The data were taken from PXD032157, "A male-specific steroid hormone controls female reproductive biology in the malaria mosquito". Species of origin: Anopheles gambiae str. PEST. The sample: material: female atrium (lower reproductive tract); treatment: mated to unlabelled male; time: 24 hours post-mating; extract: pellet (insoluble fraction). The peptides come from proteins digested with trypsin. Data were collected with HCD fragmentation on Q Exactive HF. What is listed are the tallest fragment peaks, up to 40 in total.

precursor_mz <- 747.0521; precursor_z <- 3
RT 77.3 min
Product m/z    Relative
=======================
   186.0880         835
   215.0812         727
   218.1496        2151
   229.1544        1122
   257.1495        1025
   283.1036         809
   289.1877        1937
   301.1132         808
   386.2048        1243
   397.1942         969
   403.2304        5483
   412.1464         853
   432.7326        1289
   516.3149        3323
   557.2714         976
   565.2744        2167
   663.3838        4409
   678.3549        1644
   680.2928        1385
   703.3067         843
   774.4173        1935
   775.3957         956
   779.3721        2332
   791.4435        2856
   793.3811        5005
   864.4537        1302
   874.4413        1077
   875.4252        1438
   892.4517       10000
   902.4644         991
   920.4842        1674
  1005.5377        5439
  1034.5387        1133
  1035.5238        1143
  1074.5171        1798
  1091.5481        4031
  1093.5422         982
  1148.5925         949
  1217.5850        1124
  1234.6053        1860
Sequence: LGE[+14.0157]HNIDVLE[+14.0157]GNEQFINAAK, probability 0.85
Elemental formula: C98H155N27O33
Calculated monoisotopic mass: 2238.1281 Da
Precursor error: +2.9 ppm
Explained intensity: 86%
Source protein: Trypsin (P00761)
Observed mass: 2238.134 Da
Identified fragments: y2 218.1496; y3 289.1877; y4 403.2304; y5 516.3149; y6 663.3838; y7 791.4435; y8 920.4842; y9 1034.5387; y10 1091.5481; y11 1234.6053; b5 565.2744; b6 678.3549; b7 793.3811; b7 2+ 397.1942; b8 892.4517; b9 1005.5377; b10 1148.5925; y4-NH3 386.2048; y7-NH3 774.4173; y8-H2O 902.4644; y10-NH3 1074.5171; y11-NH3 1217.5850; b8-H2O 874.4413; b8-NH3 875.4252; a8 864.4537; int. NA 186.0880; int. LE[+14.0157]-CO 229.1544; int. LE[+14.0157] 257.1495; int. GNE-H2O 283.1036; int. GNE 301.1132